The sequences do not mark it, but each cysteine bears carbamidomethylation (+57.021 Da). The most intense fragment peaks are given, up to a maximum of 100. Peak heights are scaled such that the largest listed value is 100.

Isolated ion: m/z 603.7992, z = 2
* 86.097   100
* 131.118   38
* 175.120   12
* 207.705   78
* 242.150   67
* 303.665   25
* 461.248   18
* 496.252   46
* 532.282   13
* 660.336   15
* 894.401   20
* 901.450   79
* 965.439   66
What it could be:
#1 IQASM[Oxidation]QASAQR, very strong, 99%
Calculated mass: 1205.5823 Da; Precursor error: +1.3 ppm; Share of listed intensity explained: 67%; Backbone bonds with an ion: 6 of 10; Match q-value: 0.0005; Stretches of unproven order: I1-Q2, S4-M5, S8-Q10
Peak assignments: 86.10 [imm(L/I)], 175.12 [y1], 242.15 [b2], 461.25 [y4], 532.28 [y5], 660.34 [y6], 894.40 [y8], 901.45 [y9-CH4SO], 965.44 [y9]

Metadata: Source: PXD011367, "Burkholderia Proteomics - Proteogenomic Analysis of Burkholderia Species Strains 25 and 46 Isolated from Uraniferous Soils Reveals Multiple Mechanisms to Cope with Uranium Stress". The specimen is from Burkholderia sp. H5.7(2011). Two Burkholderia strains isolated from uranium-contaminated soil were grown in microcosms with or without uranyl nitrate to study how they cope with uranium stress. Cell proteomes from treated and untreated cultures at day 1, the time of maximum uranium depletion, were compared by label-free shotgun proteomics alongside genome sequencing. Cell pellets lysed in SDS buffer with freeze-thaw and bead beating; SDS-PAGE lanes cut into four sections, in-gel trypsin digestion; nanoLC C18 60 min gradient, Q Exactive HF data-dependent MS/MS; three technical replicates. Sample conditions: strain: SRS-46; genome: SAMN08567954; material: cells; treatment: untreated (no uranium); dose: 0 µM uranium; time: 1 day; medium: 4 M medium with 0.04% yeast extract. Peptides were generated by digestion with trypsin.